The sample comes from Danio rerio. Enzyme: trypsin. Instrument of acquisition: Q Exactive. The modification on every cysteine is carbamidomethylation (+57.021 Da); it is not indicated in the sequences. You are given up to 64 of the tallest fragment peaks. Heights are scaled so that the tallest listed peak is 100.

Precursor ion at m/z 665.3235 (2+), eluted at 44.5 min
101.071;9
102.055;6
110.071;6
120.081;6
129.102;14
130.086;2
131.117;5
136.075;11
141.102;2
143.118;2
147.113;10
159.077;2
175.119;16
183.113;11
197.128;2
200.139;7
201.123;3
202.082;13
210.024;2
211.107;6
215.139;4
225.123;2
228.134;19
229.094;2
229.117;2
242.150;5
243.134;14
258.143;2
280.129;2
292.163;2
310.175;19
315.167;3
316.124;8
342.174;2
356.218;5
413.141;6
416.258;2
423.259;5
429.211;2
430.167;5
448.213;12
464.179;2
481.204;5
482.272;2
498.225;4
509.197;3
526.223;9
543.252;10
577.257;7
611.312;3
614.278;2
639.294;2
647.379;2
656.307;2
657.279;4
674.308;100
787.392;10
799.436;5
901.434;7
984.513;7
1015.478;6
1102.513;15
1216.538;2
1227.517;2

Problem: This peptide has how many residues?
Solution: The peptide has 12 residues.

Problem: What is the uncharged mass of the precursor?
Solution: It comes to 1328.632 Da, via (m/z − 1.00728) × 2.

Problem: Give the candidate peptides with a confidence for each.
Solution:
1. INSNNIPEGSER (firm, 99%)

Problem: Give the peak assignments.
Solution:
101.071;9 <?>
102.055;6 <immonium E>
110.071;6 <?>
120.081;6 <?>
129.102;14 <?>
130.086;2 <?>
131.117;5 <?>
136.075;11 <?>
141.102;2 <?>
143.118;2 <?>
147.113;10 <?>
159.077;2 <?>
175.119;16 <y1>
183.113;11 <?>
197.128;2 <?>
200.139;7 <a2>
201.123;3 <?>
202.082;13 <internal-NS>
210.024;2 <?>
211.107;6 <b2-NH3>
215.139;4 <?>
225.123;2 <?>
228.134;19 <b2>
229.094;2 <internal-NN>
229.117;2 <?>
242.150;5 <?>
243.134;14 <?>
258.143;2 <?>
280.129;2 <?>
292.163;2 <?>
310.175;19 <?>
315.167;3 <b3>
316.124;8 <internal-NSN>
342.174;2 <internal-NNI>
356.218;5 <?>
413.141;6 <?>
416.258;2 <?>
423.259;5 <?>
429.211;2 <b4>
430.167;5 <internal-NSNN>
448.213;12 <y4>
464.179;2 <?>
481.204;5 <?>
482.272;2 <?>
498.225;4 <?>
509.197;3 <?>
526.223;9 <b5-NH3>
543.252;10 <b5>
577.257;7 <y5>
611.312;3 <?>
614.278;2 <?>
639.294;2 <?>
647.379;2 <?>
656.307;2 <?>
657.279;4 <y6-NH3>
674.308;100 <y6>
787.392;10 <y7>
799.436;5 <?>
901.434;7 <y8>
984.513;7 <?>
1015.478;6 <y9>
1102.513;15 <y10>
1216.538;2 <?>
1227.517;2 <?>

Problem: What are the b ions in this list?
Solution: b2, b3, b4 and b5.